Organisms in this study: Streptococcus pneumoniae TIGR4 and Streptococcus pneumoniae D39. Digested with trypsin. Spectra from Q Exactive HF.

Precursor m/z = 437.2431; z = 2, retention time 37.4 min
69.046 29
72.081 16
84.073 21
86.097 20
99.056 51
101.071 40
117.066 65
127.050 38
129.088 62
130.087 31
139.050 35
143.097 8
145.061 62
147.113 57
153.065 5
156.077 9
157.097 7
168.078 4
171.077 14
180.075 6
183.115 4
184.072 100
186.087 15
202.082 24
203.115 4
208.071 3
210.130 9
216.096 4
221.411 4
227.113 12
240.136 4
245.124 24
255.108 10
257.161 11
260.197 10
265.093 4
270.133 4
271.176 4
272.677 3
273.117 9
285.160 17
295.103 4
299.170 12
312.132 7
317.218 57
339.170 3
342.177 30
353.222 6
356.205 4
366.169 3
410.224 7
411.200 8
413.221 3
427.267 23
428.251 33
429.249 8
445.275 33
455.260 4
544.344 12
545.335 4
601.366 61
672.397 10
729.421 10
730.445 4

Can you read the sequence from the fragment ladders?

Neutral mass 872.472 Da (precursor m/z 437.2431, 2+).

Reading from the C-terminal end, the y series starts at water plus a proton (19.018):
y1 147.113: +128.095 = K
y2 260.197: +113.084 = L/I
y3 317.218: +57.021 = G
y4 445.275: +128.057 = Q
y5 544.344: +99.069 = V
y6 601.366: +57.022 = G
y7 672.397: +71.031 = A
y8 729.421: +57.024 = G
How far from the last y ion to MH+? 144.06 = perhaps G + S (order unknown)

The b series goes from the N-terminus, and its starting value is a proton (1.007):
b2 145.061: +144.054 = perhaps G + S (order unknown)
b3 202.082: +57.021 = G
b4 273.117: +71.035 = A

These steps get as far as (144.054 Da)GAGVQGLK, leaving the gaps open. Any L could be I.

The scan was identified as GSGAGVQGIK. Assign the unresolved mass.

144.054 Da is GS, whose residues add up to 144.053.
Peptide mass: 872.472 Da (calculated).

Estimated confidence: confident, 99%
Assigned peaks: imm V = 72.081, imm L/I = 86.097, imm Q = 101.071, a2 = 117.066, b2-H2O = 127.050, y1-NH3 = 130.087, b2 = 145.061, y1 = 147.113, internal GV = 157.097, b3-H2O = 184.072, internal QG = 186.087, b3 = 202.082, internal SGA = 216.096, a4 = 245.124, b4-H2O = 255.108, y2 = 260.197, y5²⁺ = 272.677, b4 = 273.117, internal QGI = 299.170, b5-H2O = 312.132, y3 = 317.218, internal GVQG = 342.177, b6-H2O = 411.200, y4-H2O = 427.267, y4-NH3 = 428.251, y4 = 445.275, y5 = 544.344, y6 = 601.366, y7 = 672.397, y8 = 729.421